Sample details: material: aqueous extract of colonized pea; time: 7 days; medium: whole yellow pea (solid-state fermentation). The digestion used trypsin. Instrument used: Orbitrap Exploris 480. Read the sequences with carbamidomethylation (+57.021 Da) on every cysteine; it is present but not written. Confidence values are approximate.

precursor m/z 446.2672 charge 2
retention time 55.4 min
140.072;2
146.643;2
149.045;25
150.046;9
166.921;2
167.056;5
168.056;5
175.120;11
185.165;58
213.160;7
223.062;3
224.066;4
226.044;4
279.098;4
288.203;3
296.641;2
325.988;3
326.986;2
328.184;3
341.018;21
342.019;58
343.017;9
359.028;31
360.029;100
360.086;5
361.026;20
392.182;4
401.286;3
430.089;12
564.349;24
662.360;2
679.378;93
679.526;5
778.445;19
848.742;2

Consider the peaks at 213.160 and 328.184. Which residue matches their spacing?
Spacing 115.024 -> aspartate (D), residue mass 115.027.

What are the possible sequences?
LVDYLLR - 99%

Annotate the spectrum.
175.120: y1
185.165: a2
213.160: b2
288.203: y2
328.184: b3
392.182: internal DYL
401.286: y3
564.349: y4
662.360: y5-NH3
679.378: y5
778.445: y6

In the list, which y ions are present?
y1, y2, y3, y4, y5 and y6.

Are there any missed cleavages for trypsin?
Zero.

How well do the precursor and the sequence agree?
We calculate m/z 446.2686, so the error is -3.0 ppm.